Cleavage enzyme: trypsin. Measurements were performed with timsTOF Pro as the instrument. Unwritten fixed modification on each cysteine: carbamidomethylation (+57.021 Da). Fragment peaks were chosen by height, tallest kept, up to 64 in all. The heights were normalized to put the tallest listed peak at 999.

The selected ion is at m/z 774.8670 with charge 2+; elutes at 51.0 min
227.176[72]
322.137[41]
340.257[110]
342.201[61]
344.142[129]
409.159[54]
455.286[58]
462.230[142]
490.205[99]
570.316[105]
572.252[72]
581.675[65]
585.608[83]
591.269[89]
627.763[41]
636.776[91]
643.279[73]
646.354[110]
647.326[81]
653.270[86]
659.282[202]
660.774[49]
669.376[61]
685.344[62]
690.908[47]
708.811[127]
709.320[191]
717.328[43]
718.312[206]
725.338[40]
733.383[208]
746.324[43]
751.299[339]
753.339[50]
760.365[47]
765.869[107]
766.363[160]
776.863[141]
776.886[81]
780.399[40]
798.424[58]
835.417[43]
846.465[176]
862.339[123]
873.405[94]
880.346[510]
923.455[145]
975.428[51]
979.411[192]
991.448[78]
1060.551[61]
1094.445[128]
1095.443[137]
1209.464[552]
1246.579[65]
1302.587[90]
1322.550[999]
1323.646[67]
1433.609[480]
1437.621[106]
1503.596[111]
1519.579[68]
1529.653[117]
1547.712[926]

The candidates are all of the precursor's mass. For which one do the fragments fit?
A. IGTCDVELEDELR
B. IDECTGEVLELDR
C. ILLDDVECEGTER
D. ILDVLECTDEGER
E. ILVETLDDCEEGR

C
For the b and y ions, the match counts are 1 for A, 1 for B, 16 for C, 4 for D and 5 for E.

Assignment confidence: confident
Ion assignments: b2+ = 227.176; b3+ = 340.257; internal LLD = 342.201; internal LDD = 344.142; b4+ = 455.286; y4+ = 462.230; y8++ = 490.205; b5+ = 570.316; y5+ = 591.269; y11-NH3++ = 653.270; b6+ = 669.376; y12-H2O++ = 709.320; y12++ = 718.312; y6+ = 751.299; precursor-H2O++ = 765.869; precursor-NH3++ = 766.363; b7-H2O+ = 780.399; b7+ = 798.424; y7-H2O+ = 862.339; y7+ = 880.346; y8+ = 979.411; y9+ = 1094.445; y9+ isotope = 1095.443; y10+ = 1209.464; y11+ = 1322.550